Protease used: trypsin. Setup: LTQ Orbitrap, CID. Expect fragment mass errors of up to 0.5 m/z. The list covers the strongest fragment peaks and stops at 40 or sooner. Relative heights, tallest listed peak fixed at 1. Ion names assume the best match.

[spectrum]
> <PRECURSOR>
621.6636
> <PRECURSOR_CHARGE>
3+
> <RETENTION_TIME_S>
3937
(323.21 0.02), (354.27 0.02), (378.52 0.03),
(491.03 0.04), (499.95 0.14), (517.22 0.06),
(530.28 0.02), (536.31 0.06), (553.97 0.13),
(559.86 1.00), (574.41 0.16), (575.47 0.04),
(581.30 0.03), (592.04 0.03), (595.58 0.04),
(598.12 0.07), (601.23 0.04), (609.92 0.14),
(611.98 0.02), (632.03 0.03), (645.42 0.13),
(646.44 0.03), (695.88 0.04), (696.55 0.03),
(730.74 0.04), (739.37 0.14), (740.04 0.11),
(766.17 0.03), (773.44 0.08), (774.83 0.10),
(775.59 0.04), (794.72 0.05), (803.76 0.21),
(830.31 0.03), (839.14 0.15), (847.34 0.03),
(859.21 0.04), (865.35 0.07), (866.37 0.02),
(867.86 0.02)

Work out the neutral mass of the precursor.
Applying (m/z − 1.00728) × 3 yields 1861.969 Da.

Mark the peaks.
mz,ion
574.41,y5
645.42,y6
323.21,y6++
773.44,y7
499.95,y9++
581.30,y10++
632.03,y11++
695.88,y12++
739.37,y13++
774.83,y14++
803.76,y15++
839.14,y16++
559.86,y16+++
601.23,b7
865.35,b9
609.92,b12++
847.34,b9-H2O
575.47,y5 isotope
646.44,y6 isotope
866.37,b9 isotope

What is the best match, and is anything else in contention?
ADAGASKTYPQQAGTIRK (99%)

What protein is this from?
Eukaryotic translation initiation factor 5A (KIW84_040257, A0A9D4X4R1, Pisum sativum), residues 12 to 29; the same sequence is also encoded elsewhere (other genes: 3).